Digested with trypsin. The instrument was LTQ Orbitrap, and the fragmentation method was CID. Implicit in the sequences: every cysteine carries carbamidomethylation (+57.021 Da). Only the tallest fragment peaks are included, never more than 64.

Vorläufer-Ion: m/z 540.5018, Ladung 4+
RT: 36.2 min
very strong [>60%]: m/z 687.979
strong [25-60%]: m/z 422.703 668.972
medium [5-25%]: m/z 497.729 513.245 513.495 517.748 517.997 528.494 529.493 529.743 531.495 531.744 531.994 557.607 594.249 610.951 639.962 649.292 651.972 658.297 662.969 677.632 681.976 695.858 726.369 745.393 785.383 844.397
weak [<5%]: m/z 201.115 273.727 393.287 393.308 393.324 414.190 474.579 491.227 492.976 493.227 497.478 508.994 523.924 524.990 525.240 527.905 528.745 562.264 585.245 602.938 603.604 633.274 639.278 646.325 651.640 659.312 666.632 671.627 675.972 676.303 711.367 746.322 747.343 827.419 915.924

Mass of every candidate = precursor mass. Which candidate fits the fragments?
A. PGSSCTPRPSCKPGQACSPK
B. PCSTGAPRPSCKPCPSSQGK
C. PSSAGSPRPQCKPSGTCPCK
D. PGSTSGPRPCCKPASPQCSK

A, sequence PGSSCTPRPSCKPGQACSPK.

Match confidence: 0.99
Fragment assignments:
mz,ion
491.227,y(4)
562.264,y(5)
747.343,y(7)
844.397,y(8)
422.703,y(8)^2+
785.383,y(14)^2+
523.924,y(14)^3+
557.607,y(15)^3+
915.924,y(16)^2+
610.951,y(16)^3+
639.962,y(17)^3+
668.972,y(18)^3+
687.979,y(19)^3+
594.249,b(11)^2+
658.297,b(12)^2+
639.278,b(18)^3+
671.627,b(19)^3+
414.190,y(8)-NH3^2+
585.245,b(11)-H2O^2+
649.292,b(12)-H2O^2+
726.369,internal-PRPSCK